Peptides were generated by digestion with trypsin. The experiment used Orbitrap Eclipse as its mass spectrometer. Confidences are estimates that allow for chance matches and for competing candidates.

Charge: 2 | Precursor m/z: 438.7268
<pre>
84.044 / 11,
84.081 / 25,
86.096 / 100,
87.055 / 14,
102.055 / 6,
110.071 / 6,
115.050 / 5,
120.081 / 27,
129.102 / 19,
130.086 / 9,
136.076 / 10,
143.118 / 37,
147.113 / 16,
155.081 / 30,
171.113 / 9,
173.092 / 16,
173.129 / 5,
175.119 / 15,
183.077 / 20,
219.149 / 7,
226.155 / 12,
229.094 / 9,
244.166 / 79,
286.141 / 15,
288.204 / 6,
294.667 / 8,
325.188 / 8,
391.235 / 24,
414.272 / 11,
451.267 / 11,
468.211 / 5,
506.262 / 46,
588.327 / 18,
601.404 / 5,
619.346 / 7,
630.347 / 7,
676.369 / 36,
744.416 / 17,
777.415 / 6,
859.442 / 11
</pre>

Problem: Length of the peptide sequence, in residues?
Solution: 8 residues.

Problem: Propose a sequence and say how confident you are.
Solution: EAGLDFPK (confidence 99%)

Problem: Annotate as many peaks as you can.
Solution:
  84.044 immonium E-H2O
  84.081 immonium K-NH3
  86.096 immonium L/I
  102.055 a1
  120.081 immonium F
  129.102 y1-H2O
  130.086 y1-NH3
  143.118 internal GL-CO
  147.113 y1
  171.113 internal GL
  173.092 a2
  183.077 b2-H2O
  226.155 y2-H2O
  244.166 y2
  286.141 internal GLD
  391.235 y3
  468.211 b5-H2O
  506.262 y4
  619.346 y5
  676.369 y6

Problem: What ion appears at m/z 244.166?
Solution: m/z 244.166: y2, the last 2 residues (PK), charge 1+.

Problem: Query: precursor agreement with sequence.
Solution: Calculated m/z: 438.7267; error: +0.2 ppm.

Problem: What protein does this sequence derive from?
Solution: Glucose-6-phosphate isomerase (KIW84_022096, A0A9D5BAR9, Pisum sativum), residues 270 to 277.